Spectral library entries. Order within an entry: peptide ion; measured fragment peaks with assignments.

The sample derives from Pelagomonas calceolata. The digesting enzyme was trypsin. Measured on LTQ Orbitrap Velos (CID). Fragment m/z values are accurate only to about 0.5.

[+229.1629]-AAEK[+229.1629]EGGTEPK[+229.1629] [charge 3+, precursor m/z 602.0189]
230.10 132; 248.23 31; 301.34 32 [b1]; 372.22 47;
376.40 40 [y1]; 429.90 50; 472.40 36; 473.39 368 [y2];
474.39 89 [y2 iso1]; 480.37 66; 481.12 33; 487.42 25;
488.98 25; 494.53 224 [b5^2]; 501.36 53 [b3]; 502.36 27;
521.76 29; 522.92 62 [b6^2]; 536.42 26; 538.70 33;
549.62 27; 551.54 93 [b7^2]; 552.76 42; 556.82 38;
560.45 42; 562.93 25; 565.99 105; 568.57 34;
569.68 37; 570.93 27; 572.26 42; 575.03 37;
617.36 28; 624.39 71; 644.78 37; 652.58 221 [y8^2];
657.75 31; 666.05 34; 666.71 317 [b9^2]; 667.58 37;
703.48 31 [y4]; 716.91 32 [y9^2]; 724.04 31; 752.54 73 [y10^2];
753.27 33; 760.54 27 [y5]; 778.87 33; 787.50 24;
788.22 127; 789.63 40; 801.82 34; 803.38 29;
814.45 30; 815.45 143; 816.56 89; 817.56 99 [y6];
818.55 26 [y6 iso1]; 823.44 135; 824.35 999; 825.75 351;
1047.67 61; 1174.68 42; 1176.61 28; 1490.84 27
Conf.: 0.99

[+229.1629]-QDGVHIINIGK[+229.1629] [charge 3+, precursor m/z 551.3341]
230.27 52; 345.29 24; 369.80 179; 370.45 34;
376.33 106 [y1]; 377.25 18 [y1 iso1]; 383.79 999 [b5^2]; 384.50 167;
424.04 33; 426.40 81; 432.32 26; 433.37 499 [y2];
434.32 80 [y2 iso1]; 435.59 18; 438.68 21; 440.30 604 [b6^2];
441.01 184; 444.41 18; 472.58 17; 473.35 113 [b2];
474.31 31 [b2 iso1]; 483.01 81; 487.98 24; 494.51 30;
497.02 296 [b7^2]; 505.21 59; 506.41 17; 507.37 25;
512.40 42; 518.49 18; 554.09 202 [b8^2]; 573.03 50;
574.20 20; 587.77 17; 590.58 56 [y9^2]; 596.52 65;
597.38 26; 601.74 39; 610.45 293 [b9^2]; 611.25 93;
628.48 26; 629.41 241 [b4]; 630.44 85 [b4 iso1]; 635.93 23;
639.17 41; 643.43 39 [y4-17]; 644.41 17 [y4-17 iso1]; 659.52 26;
660.46 394 [y4]; 661.40 128 [y4 iso1]; 662.55 21; 671.41 19;
747.80 17; 748.75 40; 756.60 43; 766.50 98 [b5];
767.60 29 [b5 iso1]; 773.57 209 [y5]; 774.56 87 [y5 iso1]; 775.82 19;
784.52 39; 879.60 17; 886.58 21 [y6]; 943.69 20
Conf.: 0.99

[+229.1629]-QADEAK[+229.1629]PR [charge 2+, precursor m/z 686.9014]
229.97 134; 330.11 82 [a1]; 340.94 67; 343.08 121;
358.16 239 [b1]; 415.26 122 [y5^2]; 429.14 190 [b2]; 431.09 147;
432.09 66; 479.67 150; 528.23 73; 543.29 66;
544.27 999 [b3]; 545.25 179 [b3 iso1]; 551.26 359 [b6^2]; 554.76 88;
571.81 76; 572.86 350; 574.66 97; 575.85 63;
590.89 73; 592.80 212; 593.96 77; 596.84 104;
599.83 102 [b7^2]; 600.73 211; 608.24 86; 609.01 510;
612.41 75 [y3-17]; 614.76 68; 620.87 69; 622.59 112;
623.82 110; 624.96 91; 629.58 115; 632.64 91;
636.62 64; 641.05 197; 642.77 67; 643.68 64;
645.45 173; 648.68 130; 649.94 63; 650.84 304;
651.78 107; 654.82 207; 656.04 126; 656.82 300;
657.70 254; 660.19 72; 700.45 328 [y4]; 701.45 74 [y4 iso1];
829.54 549 [y5]; 830.61 200 [y5 iso1]; 944.51 114 [y6]; 1015.59 167 [y7];
1016.70 63 [y7 iso1]; 1101.59 109 [b6]; 1197.77 80; 1214.79 173;
1215.74 420; 1216.74 226; 1217.70 130; 1218.78 96
Conf.: 0.99

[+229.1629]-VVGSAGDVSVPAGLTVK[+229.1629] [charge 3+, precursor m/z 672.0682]
226.18 32; 311.20 27; 339.17 34; 352.26 35;
375.32 23; 376.25 441 [y1]; 377.14 57 [y1 iso1]; 408.27 19;
409.79 23; 422.22 51; 440.21 70; 441.26 18;
448.89 139 [b8-18^2]; 457.18 29; 457.93 661 [b8^2]; 474.33 18;
475.34 246 [y2]; 476.31 35 [y2 iso1]; 478.36 22; 483.26 19;
492.38 410 [b9-18^2]; 501.26 72 [b9^2]; 507.82 36; 521.28 33;
527.94 47; 541.92 670 [b10-18^2 or y9-18^2]; 550.92 81 [b10^2 or y9^2]; 566.37 21;
576.40 207 [y3]; 577.65 37; 599.49 21 [b11^2]; 619.13 18;
632.73 34; 635.09 28; 689.55 53 [y4]; 720.13 120 [b14^2];
733.16 32; 743.66 37; 746.53 81 [y5]; 747.51 21 [y5 iso1];
761.75 57; 770.66 191 [b15^2]; 797.21 28; 801.13 18;
801.74 125; 810.58 72; 811.25 999 [b16-18^2]; 812.30 19;
815.49 75 [b7]; 816.45 22 [b7 iso1]; 820.13 153 [b16^2]; 896.57 69;
897.64 32; 913.56 27; 914.61 578 [y7]; 915.61 172 [y7 iso1];
919.78 22; 928.33 22; 983.56 160 [b9-18]; 984.51 49 [b9-18 iso1];
1082.63 45; 1083.62 19; 1100.62 416 [b10 or y9]; 1101.60 133
Conf.: 0.99

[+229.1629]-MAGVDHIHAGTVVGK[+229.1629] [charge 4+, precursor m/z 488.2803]
217.17 21; 230.38 11; 266.65 150 [y3^2]; 267.45 23;
316.59 12; 376.27 98 [y1]; 377.38 23 [y1 iso1]; 406.94 31;
407.62 11; 420.77 17; 421.72 14; 425.25 34;
425.94 40; 429.06 13; 431.23 25; 432.30 50 [b2];
433.32 999 [y2]; 434.61 674; 435.74 13; 440.77 278 [b11^3];
449.76 48; 452.90 27; 457.78 21; 458.51 743;
459.75 12; 461.62 33; 464.10 12; 497.49 144;
500.81 43; 506.94 270 [b13^3 or y13^3]; 511.15 12; 519.92 26;
526.01 107 [b14^3]; 531.44 16; 532.37 304 [y3]; 533.37 60 [y3 iso1];
545.98 84 [b8^2]; 581.52 27 [b9^2]; 599.49 10; 609.87 44 [b10^2];
611.19 12; 618.86 11; 638.21 11; 638.86 11;
651.66 521; 659.93 15; 660.61 298 [b11^2]; 687.02 13;
687.83 34; 688.78 18; 695.99 27; 701.15 599 [b12-18^2];
702.12 37; 703.35 14; 709.37 29; 710.13 654 [b12^2];
711.32 58; 750.50 16; 759.46 30 [b13^2]; 760.46 13
Conf.: 0.99

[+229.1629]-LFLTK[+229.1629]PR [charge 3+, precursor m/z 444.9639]
140.14 15; 157.06 11; 158.05 32 [y1-17]; 159.18 11;
175.04 32 [y1]; 230.16 120; 231.27 15; 248.33 18;
255.10 68 [y2-17]; 272.15 41 [y2]; 273.19 15; 313.16 25;
315.18 28; 329.31 12; 341.00 111; 343.28 46 [b1];
344.28 22; 352.47 14; 357.17 13; 365.95 14;
400.26 19; 401.30 11; 408.79 28; 413.08 11;
414.51 16; 416.37 30; 459.29 12; 462.30 21 [a2];
486.57 15; 487.44 15; 490.30 49 [b2]; 491.32 19 [b2 iso1];
495.95 158 [y6^2]; 497.02 13; 507.98 13; 509.40 64;
517.66 145; 521.35 21; 522.06 20; 522.69 69;
530.47 16; 531.55 477 [b5^2]; 532.61 18; 540.29 25;
543.69 12; 544.88 11; 552.58 80; 558.11 29;
566.39 29; 567.57 52; 570.76 15; 572.43 14;
579.81 102 [b6^2]; 580.86 53; 587.83 126; 589.12 999;
602.26 11; 603.28 51 [b3]; 604.35 19 [b3 iso1]; 618.18 22;
686.63 12; 687.62 11; 705.55 11; 721.57 14
Conf.: 0.99